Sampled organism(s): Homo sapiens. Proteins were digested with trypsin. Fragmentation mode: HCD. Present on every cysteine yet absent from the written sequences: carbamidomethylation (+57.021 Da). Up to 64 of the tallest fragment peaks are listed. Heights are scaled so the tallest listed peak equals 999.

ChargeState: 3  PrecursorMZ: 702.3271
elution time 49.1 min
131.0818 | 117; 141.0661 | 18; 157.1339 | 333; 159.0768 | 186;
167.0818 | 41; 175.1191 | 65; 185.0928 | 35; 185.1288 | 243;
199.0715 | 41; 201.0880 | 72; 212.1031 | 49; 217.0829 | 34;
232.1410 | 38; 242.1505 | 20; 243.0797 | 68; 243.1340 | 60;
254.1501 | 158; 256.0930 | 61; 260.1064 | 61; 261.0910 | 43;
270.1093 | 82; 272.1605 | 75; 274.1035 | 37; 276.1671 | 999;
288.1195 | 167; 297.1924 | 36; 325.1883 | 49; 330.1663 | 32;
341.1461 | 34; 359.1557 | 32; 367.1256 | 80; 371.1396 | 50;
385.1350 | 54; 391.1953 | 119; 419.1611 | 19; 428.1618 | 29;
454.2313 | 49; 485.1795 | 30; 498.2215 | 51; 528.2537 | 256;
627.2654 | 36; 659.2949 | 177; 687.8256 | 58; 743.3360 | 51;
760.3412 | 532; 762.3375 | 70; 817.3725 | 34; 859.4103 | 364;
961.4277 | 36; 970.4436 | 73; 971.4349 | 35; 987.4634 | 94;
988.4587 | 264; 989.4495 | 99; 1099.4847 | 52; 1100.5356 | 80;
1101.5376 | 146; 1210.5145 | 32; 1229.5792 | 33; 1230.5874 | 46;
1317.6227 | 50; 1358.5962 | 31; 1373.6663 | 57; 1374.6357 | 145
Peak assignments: 175.1191 [y_1 +R]; 276.1671 [y_2 +T]; 391.1953 [y_3 +D]; 528.2537 [y_4 +H]; 659.2949 [y_5 +M]; 760.3412 [y_6 +T]; 859.4103 [y_7 +V]; 988.4587 [y_8 +Q[Deamidated]]; 1101.5376 [y_9 +L]; 1230.5874 [y_10 +E]; 1317.6227 [y_11 +S]; 1374.6357 [y_12 +G]; 687.8256 [y_12++]; 817.3725 [y_14++ +MQ]; 185.1288 [b_2 +LA]; 272.1605 [b_3 +S]; 970.4436 [y_8-H2O]; 971.4349 [y_8-NH3]; 743.3360 [y_13-NH3++]; 254.1501 [b_3-H2O]; 325.1883 [b_4-H2O]; 454.2313 [b_5-H2O]; 157.1339 [a_2]; 131.0818 [int AS-CO]; 141.0661 [int AS-H2O]; 159.0768 [int AS]; 199.0715 [int SE-H2O]; 201.0880 [int AE]; 217.0829 [int SE]; 243.0797 [int EM-H2O]; 243.1340 [int EL]; 256.0930 [int GSE-H2O]; 260.1064 [int MQ]; 261.0910 [int EM]; 270.1093 [int SAE-H2O]; 274.1035 [int GSE]; 288.1195 [int SAE]; 330.1663 [int SEL]; 359.1557 [int ASAE]; 419.1611 [int SAEM]; 485.1795 [int TMHD]
Peptide call: LASAEMQGSELQ[Deamidated]VTMHDTR
Assignment confidence: secure, 99%
Elemental formula: C85H141N25O33S2 | Theoretical neutral mass: 2103.9565 Da | Intensity explained: 83% | Backbone bonds with an ion: 15 of 18 | Protein match: Basal cell adhesion molecule (BCAM, P50895) | Neutral mass: 2103.959 Da | Order not shown by the fragments: L1-A2, A4-E5, M6-Q7